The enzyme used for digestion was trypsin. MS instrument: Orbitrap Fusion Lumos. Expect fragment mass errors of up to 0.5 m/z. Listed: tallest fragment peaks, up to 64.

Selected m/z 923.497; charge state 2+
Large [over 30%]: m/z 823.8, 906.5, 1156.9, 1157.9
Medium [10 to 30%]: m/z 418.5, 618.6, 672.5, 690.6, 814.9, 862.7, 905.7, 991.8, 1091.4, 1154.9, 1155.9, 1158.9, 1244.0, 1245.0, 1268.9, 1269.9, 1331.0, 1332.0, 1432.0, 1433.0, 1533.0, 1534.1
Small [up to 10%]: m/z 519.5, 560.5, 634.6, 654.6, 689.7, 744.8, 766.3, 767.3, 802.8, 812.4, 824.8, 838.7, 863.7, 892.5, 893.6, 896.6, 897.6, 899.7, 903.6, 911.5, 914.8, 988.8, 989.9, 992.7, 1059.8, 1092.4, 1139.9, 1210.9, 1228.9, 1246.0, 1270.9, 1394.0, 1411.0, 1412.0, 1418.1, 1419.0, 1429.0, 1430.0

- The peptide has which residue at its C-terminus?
  The residue is lysine (K).

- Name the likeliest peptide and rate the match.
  {"TVLDSSSPAADLATVGLTK": "very high"}

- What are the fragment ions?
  [(418.5, "y4"), (618.6, "y6"), (672.5, "b7-H2O"), (689.7, "y7"), (690.6, "b7"), (767.3, "y16++"), (802.8, "y8"), (823.8, "y17++"), (899.7, "y9-H2O"), (914.8, "p-H2O++"), (988.8, "y10"), (989.9, "y10 iso1"), (1059.8, "y11"), (1156.9, "y12"), (1157.9, "y12 iso1"), (1210.9, "b13-H2O"), (1228.9, "b13"), (1244.0, "y13"), (1245.0, "y13 iso1"), (1331.0, "y14"), (1332.0, "y14 iso1"), (1411.0, "b15-H2O"), (1412.0, "b15-H2O iso1"), (1418.1, "y15"), (1419.0, "y15 iso1"), (1429.0, "b15"), (1430.0, "b15 iso1"), (1533.0, "y16"), (1534.1, "y16 iso1")]

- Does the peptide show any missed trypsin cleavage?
  Zero missed sites.

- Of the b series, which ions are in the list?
  b7, b13 and b15.

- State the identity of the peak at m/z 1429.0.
  Peak m/z 1429.0 -> b15: the first 15 residues (TVLDSSSPAADLATV), charge 1+.